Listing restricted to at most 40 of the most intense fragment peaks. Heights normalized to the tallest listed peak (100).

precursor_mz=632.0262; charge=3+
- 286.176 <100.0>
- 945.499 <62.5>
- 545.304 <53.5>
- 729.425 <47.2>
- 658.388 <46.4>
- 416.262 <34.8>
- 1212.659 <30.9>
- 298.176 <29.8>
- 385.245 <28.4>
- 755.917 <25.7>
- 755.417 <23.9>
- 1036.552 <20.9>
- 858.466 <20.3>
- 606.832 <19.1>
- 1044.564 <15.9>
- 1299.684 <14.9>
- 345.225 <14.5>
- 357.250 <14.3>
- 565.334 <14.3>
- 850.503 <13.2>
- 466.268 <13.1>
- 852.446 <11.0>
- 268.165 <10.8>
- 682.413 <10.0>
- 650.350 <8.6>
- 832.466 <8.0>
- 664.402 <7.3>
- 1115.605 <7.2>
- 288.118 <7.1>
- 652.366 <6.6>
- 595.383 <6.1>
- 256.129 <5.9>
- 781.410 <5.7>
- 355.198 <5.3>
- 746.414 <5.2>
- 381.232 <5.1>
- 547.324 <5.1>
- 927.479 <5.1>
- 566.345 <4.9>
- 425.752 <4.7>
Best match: TLAVPLSPAVSEALEAVAR
Confidence in the match: very high
Mods: none | Elemental formula: C84H144N22O27 | Monoisotopic mass: 1893.0571 Da | Share of listed intensity explained: 90% | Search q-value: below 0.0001 | Taxon: Myxococcus xanthus | Stretches of unproven order: T1-A3, P5-L6, V17-R19
Peaks accounted for: internal-SPA at 256.129, b3-H2O at 268.165, b3 at 286.176, internal-SEA at 288.118, internal-PLS at 298.176, y3 at 345.225, internal-SPAV at 355.198, a4 at 357.250, b4 at 385.245, y4 at 416.262, internal-PLSPA at 466.268, y5 at 545.304, internal-PLSPAV at 565.334, b6 at 595.383, y12++ at 606.832, y13++ at 650.350, y6 at 658.388, b7-H2O at 664.402, b7 at 682.413, y7 at 729.425, y15-H2O++ at 746.414, y15++ at 755.417, y15++ isotope at 755.917, b9 at 850.503, y8 at 858.466, y9 at 945.499, y10 at 1044.564, y11 at 1115.605, y12 at 1212.659, y13 at 1299.684

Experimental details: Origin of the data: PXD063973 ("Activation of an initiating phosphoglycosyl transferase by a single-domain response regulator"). The biological material was derived from Myxococcus xanthus DK 1622. Sample conditions: strain: DK1622 background; material: cells. The enzyme used for digestion was trypsin. For these measurements the instrument was Orbitrap Exploris 480 and fragmentation was done by HCD.